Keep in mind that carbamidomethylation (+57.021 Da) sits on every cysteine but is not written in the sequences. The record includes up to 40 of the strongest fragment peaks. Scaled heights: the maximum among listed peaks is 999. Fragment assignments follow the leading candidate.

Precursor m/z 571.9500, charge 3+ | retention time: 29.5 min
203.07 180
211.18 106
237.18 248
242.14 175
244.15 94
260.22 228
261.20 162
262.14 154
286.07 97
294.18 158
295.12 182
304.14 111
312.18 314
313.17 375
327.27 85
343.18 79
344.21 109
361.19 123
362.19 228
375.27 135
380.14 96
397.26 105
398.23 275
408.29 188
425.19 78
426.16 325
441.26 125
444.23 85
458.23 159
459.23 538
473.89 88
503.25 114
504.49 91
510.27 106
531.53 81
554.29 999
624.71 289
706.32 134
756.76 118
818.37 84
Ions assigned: {"262.14": "y2+", "375.27": "y3+", "503.25": "y4+", "818.37": "y7+", "473.89": "y8++", "531.53": "y9++", "706.32": "y11++", "203.07": "b2+", "304.14": "b3+", "244.15": "y2-H2O+", "343.18": "y6-H2O++", "286.07": "b3-H2O+"}
Top hit: SDTYWDKDTVKLDK
Estimated probability: 99%
Chemical formula: C76H116N18O27 | Calculated mass: 1712.8257 Da | Precursor mass error: +1.4 ppm | Intensity explained: 18% | Bonds covered: 8 of 13 | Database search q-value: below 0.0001 | Order not shown by the fragments: S1-D2, Y4-W5, D8-V10, D13-K14

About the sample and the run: Species sampled: Bacillus subtilis subsp. subtilis NCIB 3610 = ATCC 6051 = DSM 10. The peptides come from proteins digested with trypsin. The fragmentation method was HCD. Fragment m/z values are accurate only to about 0.5.